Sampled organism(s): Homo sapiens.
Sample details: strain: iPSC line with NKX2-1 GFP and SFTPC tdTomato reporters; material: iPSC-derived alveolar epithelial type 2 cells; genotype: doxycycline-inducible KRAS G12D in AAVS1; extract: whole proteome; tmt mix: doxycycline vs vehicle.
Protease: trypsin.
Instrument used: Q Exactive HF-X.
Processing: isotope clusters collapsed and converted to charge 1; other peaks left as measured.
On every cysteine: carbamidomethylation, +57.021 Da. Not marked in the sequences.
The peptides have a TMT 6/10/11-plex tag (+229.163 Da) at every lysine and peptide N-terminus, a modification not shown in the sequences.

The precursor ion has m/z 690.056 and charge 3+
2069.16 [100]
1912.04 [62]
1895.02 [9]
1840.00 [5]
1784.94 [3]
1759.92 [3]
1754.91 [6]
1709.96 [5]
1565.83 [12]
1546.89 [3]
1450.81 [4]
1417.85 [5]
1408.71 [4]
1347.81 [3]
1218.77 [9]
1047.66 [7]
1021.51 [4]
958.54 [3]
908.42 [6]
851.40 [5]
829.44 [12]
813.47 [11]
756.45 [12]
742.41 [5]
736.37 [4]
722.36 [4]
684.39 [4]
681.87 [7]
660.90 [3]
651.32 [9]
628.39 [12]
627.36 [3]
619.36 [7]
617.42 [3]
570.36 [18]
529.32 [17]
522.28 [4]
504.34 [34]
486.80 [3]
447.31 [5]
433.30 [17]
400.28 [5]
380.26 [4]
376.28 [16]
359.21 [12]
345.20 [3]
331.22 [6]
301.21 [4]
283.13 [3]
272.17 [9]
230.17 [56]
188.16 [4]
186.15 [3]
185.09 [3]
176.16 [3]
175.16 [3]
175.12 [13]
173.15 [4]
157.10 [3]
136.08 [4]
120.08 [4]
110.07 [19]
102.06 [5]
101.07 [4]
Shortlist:
* EYEAEGIAKDGAK (99%)
Calculated monoisotopic mass: 2067.1457 Da
Share of listed intensity explained: 31%
Backbone bonds with an ion: 11 of 12
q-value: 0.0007
Protein: Methylcrotonoyl-CoA carboxylase beta chain, mitochondrial (MCCC2, Q9HCC0)
Residues: 412-424
Organism: Homo sapiens
Measured neutral mass: 2067.146 Da
Fragment matches: y1 (376.28), y2 (447.31), y3 (504.34), y4 (619.36), y6 (1047.66), y10 (1417.85), y11 (1546.89), y12 (1709.96), b1 (359.21), b2 (522.28), b3 (651.32), b4 (722.36), b5 (851.40), b6 (908.42), b7 (1021.51), a1 (331.22), prec-NH3+++ (684.39), imm. E (102.06), imm. Y (136.08), intact tag (230.17)